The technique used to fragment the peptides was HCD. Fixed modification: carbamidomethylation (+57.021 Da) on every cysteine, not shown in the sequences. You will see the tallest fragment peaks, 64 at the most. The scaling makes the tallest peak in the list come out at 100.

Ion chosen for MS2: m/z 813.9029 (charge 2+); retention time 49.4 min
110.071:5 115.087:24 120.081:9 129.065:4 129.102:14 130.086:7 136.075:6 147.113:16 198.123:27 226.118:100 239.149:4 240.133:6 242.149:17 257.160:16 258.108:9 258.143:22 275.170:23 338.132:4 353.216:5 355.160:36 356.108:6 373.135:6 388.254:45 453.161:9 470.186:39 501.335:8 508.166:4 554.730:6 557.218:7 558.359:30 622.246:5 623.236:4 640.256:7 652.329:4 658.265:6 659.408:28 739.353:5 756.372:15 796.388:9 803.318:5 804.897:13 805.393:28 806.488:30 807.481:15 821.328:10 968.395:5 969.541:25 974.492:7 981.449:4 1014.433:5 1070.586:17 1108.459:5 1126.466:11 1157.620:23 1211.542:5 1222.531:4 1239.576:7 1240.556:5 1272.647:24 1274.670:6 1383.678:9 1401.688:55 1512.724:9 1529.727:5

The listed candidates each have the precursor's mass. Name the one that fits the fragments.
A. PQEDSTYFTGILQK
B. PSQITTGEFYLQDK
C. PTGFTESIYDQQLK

(A)
Ion matches (b and y): 19 for A, 2 for B and 4 for C.

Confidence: 99%
Interpreted peaks:
immonium F 120.08
y1-H2O 129.10
y1-NH3 130.09
immonium Y 136.08
y1 147.11
a2 198.12
b2 226.12
int. LQ 242.15
y2-H2O 257.16
int. QE 258.11
y2-NH3 258.14
y2 275.17
b3-NH3 338.13
b3 355.16
int. QED 373.14
y3 388.25
b4-NH3 453.16
b4 470.19
y4 501.34
b5 557.22
y5 558.36
b6-H2O 640.26
b6 658.27
y6 659.41
y13-H2O 2+ 756.37
b7-H2O 803.32
precursor-H2O 2+ 804.90
precursor-NH3 2+ 805.39
b7 821.33
b8 968.40
y8 969.54
y9 1070.59
b10-H2O 1108.46
b10 1126.47
y10 1157.62
b11-NH3 1222.53
y11 1272.65
y12-H2O 1383.68
y12 1401.69
y13-NH3 1512.72